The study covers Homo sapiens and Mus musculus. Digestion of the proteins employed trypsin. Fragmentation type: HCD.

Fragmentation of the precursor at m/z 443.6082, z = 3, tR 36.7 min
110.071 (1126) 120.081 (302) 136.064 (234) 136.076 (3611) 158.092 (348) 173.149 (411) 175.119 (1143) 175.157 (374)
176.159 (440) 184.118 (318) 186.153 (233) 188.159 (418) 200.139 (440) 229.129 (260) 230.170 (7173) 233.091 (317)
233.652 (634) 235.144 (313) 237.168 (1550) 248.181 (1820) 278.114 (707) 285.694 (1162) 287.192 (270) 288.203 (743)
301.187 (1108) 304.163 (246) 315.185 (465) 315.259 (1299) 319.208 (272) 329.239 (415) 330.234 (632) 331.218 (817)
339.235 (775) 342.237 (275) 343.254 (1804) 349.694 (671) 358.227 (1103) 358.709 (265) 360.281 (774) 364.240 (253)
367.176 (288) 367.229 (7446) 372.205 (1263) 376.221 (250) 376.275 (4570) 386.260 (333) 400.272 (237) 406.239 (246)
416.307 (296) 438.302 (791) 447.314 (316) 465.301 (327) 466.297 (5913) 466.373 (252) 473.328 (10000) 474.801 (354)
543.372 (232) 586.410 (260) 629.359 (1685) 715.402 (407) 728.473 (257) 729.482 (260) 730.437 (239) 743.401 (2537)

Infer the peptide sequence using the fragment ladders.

In neutral form, the 3+ precursor at m/z 443.6082 has a mass of 1327.803 Da.

Start at 19.018 (water plus a proton) and follow the y series from the C-terminus:
y1 376.275: +357.257 = K(+229.16)
y2 473.328: +97.053 = P
y3 586.410: +113.082 = L/I
Last y ion to whole peptide (MH+): 742.40 = a stretch that the mass alone does not identify

b series (read from the N-terminus; start 1.007, a proton):
b1 367.229: +366.222 = H with the terminal +229.16
b2 466.297: +99.068 = V
b3 629.359: +163.062 = Y
b4 743.401: +114.042 = N
From the last b ion up to MH+ less water: 567.40 = a stretch that the mass alone does not identify

Assigned peptide [TMT6plex]-HVYNLPK[TMT6plex], theoretical mass 1327.802 Da. Caveat: nothing in these steps tells L from I.

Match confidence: 98%
Interpreted peaks:
473.328: y2
367.229: b1
230.170: tag ion
466.297: b2
376.275: y1
136.076: Imm-Y
743.401: b4
629.359: b3
237.168: y2++
372.205: b4++
110.071: Imm-H
438.302: a2
339.235: a1
278.114: internal YN
233.652: b2++
315.185: b3++
184.118: b1++
586.410: y3